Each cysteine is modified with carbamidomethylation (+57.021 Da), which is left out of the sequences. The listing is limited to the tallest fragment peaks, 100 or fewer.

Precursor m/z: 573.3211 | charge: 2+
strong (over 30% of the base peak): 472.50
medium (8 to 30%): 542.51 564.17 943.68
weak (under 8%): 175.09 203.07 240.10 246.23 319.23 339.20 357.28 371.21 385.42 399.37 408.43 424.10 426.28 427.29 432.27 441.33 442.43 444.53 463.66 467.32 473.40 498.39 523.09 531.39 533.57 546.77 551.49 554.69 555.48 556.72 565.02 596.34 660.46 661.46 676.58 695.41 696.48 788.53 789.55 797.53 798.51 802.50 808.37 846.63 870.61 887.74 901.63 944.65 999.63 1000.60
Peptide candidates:
1. TTPGLRMLEK (prob. 0.99)
PTMs: none | Elemental formula: C49H88N14O15S | Error: +0.2 ppm | Backbone bonds with an ion: 3 of 9 | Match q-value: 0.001 | From protein: Probable nicotinate-nucleotide pyrophosphorylase [carboxylating] (nadC, P39666) | Position in protein: 132-141 | Protein's organism: Bacillus subtilis | Neutral mass: 1144.628 Da | Order taken from the database: P3-E9
Ion assignments:
| m/z | ion |
|---|---|
| 203.07 | b2 |
| 339.20 | b4-H2O |
| 442.43 | a5 |
| 472.50 | y8++ |
| 523.09 | y9++ |
| 564.17 | parent-H2O++ |
| 943.68 | y8 |
| 944.65 | y8 iso1 |
| 999.63 | b9 |
| 1000.60 | b9 iso1 |

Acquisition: This sample is of Bacillus subtilis subsp. subtilis str. 168 origin. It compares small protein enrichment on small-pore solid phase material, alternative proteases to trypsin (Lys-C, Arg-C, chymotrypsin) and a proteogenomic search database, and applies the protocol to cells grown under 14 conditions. Recorded for this sample: strain: 168 trp+; material: cells (intracellular proteins); extract: Lys-C digest; method: LTQ Orbitrap Elite, CID. Digest: trypsin. Dissociation method: CID. Fragments were measured at unit resolution, so match them within 0.5 m/z.